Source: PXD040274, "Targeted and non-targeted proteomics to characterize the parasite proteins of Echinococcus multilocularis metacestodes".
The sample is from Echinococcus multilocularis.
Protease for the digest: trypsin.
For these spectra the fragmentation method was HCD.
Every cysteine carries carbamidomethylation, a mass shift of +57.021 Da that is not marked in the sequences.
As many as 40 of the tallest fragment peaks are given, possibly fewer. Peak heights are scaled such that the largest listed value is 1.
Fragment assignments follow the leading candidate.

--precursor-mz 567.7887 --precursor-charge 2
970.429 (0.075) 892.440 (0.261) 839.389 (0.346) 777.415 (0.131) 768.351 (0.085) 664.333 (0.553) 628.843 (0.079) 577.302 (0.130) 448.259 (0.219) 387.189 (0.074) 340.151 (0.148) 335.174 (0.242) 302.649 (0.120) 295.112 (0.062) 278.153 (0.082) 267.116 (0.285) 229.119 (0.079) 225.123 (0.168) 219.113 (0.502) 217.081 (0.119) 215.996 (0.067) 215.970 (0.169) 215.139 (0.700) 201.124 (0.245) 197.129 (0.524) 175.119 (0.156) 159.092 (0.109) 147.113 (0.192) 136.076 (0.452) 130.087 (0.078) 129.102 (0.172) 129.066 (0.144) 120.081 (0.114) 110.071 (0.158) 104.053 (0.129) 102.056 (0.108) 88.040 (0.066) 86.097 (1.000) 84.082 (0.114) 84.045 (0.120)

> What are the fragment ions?
y1 (147.113), y2 (278.153), y3 (335.174), y4 (448.259), y5 (577.302), y6 (664.333), y7 (777.415), y8 (892.440), y1-18 (129.102), y1-17 (130.087), b2-18 (225.123), b3-18 (340.151), a1 (102.056), a2 (215.139), int LS (201.124), int SE (217.081), int ID (229.119), int SELG (387.189), immonium E-18 (84.045), immonium K-17 (84.082), immonium L/I (86.097), immonium D (88.040), immonium M (104.053)

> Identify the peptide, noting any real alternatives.
1. EIDLSELGMK | 0.99

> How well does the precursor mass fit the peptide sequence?
Calculated m/z 567.7892 implies an error of -0.9 ppm.

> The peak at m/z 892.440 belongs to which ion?
It is y8 at m/z 892.440: the last 8 residues (DLSELGMK), charge 1+.